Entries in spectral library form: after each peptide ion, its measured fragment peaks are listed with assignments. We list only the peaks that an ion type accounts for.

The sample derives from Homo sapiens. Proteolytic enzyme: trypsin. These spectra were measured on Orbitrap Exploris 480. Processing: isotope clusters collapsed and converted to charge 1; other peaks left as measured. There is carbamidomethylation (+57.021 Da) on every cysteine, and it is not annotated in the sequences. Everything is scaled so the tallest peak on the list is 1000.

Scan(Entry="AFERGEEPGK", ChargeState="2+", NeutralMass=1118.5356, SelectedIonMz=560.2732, peak_list={120.081: (44, "imm. F"), 129.103: (301, "y1-H2O"), 130.087: (83, "y1-NH3"), 147.114: (196, "y1"), 155.083: (24, "internal PG"), 159.078: (23, "internal GE-CO"), 186.125: (32, "y2-H2O"), 187.073: (45, "internal GE"), 191.119: (70, "a2"), 204.135: (91, "y2"), 219.114: (28, "b2"), 283.177: (48, "y3-H2O"), 301.189: (550, "y3"), 412.221: (48, "y4-H2O"), 430.234: (30, "y4"), 476.265: (68, "a4"), 487.224: (25, "b9++"), 504.256: (23, "b4"), 616.302: (28, "y6"), 662.327: (29, "a6"), 690.329: (239, "b6"), 755.365: (21, "y7-NH3"), 772.400: (48, "y7"), 791.372: (131, "a7"), 819.368: (1000, "b7"), 901.437: (53, "y8"), 916.420: (49, "b8"), 945.444: (26, "a9"), 955.431: (22, "b9-H2O"), 973.442: (255, "b9"), 1048.511: (50, "y9")})
ID confidence: 0.99